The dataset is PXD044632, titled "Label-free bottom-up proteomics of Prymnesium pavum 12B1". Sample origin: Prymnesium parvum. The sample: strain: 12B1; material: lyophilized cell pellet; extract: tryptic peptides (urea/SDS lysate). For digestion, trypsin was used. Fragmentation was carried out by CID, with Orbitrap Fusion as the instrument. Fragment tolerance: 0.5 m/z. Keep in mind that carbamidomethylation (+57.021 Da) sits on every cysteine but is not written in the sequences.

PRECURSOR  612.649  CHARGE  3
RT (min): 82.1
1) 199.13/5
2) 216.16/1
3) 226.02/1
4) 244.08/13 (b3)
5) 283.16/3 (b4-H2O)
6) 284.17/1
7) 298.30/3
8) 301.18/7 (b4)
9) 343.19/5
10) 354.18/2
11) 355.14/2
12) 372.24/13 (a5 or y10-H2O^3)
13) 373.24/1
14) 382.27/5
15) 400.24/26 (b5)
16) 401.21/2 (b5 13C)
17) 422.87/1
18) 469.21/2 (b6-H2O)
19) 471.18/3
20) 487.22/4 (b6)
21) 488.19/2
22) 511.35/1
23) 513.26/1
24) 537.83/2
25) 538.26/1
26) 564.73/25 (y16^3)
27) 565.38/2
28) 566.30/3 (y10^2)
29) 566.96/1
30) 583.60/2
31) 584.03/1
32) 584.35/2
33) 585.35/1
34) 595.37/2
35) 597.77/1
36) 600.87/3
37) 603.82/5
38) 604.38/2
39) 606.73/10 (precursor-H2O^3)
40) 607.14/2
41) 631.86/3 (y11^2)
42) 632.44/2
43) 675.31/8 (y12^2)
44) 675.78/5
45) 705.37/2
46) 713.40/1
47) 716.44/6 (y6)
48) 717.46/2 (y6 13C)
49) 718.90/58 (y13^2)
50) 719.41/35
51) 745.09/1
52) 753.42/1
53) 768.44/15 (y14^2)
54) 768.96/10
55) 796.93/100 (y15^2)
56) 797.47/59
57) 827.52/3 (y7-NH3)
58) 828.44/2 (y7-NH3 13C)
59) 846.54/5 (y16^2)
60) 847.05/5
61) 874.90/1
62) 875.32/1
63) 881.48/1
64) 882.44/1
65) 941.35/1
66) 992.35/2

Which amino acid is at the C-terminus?
Lysine (K)

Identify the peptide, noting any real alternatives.
SGVGVSSMGVMKPELVMK, 0.99

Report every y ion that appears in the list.
y6, y10, y11, y12, y13, y14, y15 and y16.